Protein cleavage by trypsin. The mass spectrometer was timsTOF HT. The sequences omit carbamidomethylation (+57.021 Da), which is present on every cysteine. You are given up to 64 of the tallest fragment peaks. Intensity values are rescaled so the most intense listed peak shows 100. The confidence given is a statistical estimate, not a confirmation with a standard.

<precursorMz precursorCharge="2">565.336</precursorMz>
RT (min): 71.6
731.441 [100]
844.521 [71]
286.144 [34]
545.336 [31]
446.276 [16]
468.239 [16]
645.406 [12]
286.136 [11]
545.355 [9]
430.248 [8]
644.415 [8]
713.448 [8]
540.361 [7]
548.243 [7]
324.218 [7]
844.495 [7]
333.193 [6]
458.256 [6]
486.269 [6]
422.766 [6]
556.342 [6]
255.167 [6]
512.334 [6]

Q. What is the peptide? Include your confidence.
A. {"DAVLSVVISAR": "99%"}

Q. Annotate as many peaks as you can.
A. 286.136 (b3), 333.193 (y3), 422.766 (y8 2+), 446.276 (y4), 468.239 (b5-H2O), 545.336 (y5), 644.415 (y6), 731.441 (y7), 844.521 (y8)

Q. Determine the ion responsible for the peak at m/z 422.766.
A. m/z 422.766 is assigned as y8 2+, that is, the last 8 residues (LSVVISAR), charge 2+.

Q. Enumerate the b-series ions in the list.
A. b3.

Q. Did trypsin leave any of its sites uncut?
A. Missed sites: 0.